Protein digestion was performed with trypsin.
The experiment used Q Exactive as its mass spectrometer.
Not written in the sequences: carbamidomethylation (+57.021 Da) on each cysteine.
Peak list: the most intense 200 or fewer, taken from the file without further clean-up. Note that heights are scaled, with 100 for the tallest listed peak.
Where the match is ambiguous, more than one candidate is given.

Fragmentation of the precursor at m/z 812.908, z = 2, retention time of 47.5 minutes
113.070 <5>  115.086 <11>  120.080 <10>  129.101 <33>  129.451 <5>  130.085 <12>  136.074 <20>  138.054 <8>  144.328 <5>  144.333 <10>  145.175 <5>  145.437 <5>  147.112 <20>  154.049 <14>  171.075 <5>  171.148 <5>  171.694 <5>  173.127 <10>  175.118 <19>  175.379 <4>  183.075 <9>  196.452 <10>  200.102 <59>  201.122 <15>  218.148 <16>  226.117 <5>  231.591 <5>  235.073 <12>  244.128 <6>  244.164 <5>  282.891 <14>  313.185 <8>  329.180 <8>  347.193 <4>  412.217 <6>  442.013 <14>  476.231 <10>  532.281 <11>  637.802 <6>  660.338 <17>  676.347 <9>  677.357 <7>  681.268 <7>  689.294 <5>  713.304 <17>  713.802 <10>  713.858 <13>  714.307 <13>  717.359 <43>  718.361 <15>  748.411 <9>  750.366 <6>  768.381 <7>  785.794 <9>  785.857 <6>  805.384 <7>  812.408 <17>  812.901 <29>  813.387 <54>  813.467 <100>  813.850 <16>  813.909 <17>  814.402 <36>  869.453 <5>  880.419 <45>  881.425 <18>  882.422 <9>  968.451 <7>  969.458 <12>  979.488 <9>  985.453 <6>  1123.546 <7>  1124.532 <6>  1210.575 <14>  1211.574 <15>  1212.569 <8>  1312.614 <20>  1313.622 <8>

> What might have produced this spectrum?
1) AQLTDKYESIEEAK - 99%

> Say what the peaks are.
y1-18 129.101, y1-17 130.085, imm. Y 136.074, y1 147.112, b2-17 183.075, b2 200.102, y2-17 201.122, y2 218.148, b3 313.185, y3-18 329.180, y3 347.193, y4 476.231, y6 676.347, y13-18^2+ 768.381, y7 805.384, parent^2+ 812.901, y8 968.451, y10 1211.574, y10 M+1 1212.569, y11 1312.614, y11 M+1 1313.622